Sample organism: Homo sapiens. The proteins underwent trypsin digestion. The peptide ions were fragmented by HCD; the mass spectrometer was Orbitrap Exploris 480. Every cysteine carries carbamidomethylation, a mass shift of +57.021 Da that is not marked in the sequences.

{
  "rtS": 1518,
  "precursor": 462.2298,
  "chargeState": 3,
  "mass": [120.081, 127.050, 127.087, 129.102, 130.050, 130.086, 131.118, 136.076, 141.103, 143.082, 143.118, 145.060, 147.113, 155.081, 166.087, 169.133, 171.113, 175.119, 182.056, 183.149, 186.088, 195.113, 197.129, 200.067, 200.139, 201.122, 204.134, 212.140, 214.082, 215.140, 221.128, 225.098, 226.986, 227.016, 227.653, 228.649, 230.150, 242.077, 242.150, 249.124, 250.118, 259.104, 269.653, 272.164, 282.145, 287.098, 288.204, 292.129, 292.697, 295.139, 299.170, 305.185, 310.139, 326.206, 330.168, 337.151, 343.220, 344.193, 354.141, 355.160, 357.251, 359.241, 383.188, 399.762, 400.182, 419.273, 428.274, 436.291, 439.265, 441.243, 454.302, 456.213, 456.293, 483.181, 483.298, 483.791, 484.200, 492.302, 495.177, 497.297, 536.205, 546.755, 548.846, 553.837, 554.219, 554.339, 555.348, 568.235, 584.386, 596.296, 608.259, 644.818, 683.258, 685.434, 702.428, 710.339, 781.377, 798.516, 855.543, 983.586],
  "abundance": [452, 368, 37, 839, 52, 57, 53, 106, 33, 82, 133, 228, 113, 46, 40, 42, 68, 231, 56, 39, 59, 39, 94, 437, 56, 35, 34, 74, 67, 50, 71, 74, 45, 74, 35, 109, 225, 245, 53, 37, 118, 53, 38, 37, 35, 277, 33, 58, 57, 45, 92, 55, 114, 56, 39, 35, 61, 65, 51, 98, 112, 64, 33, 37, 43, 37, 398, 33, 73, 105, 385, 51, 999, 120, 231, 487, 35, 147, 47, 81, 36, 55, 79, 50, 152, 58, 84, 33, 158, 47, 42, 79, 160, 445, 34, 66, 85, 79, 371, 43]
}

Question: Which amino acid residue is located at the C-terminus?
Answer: Lysine, written K.

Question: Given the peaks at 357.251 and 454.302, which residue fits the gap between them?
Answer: For a gap of 97.051, the match is proline (P), with residue mass 97.053.

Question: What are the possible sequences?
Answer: HSEEAEFTPPLK (confidence 0.99)

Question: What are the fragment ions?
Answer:
  147.113 y_1
  357.251 y_3
  454.302 y_4
  227.653 y_4++
  555.348 y_5
  702.428 y_6
  225.098 b_2
  354.141 b_3
  483.181 b_4
  554.219 b_5
  683.258 b_6
  129.102 y_1-H2O
  130.086 y_1-NH3
  436.291 y_4-H2O
  536.205 b_5-H2O
  120.081 F immonium

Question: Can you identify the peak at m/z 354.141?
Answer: The peak at m/z 354.141 is assigned to b_3, which represents the first 3 residues (HSE), charge 1+.

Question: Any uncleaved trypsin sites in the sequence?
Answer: Zero.

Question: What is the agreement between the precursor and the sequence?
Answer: The m/z should be 462.2296 in theory, so the error is +0.4 ppm.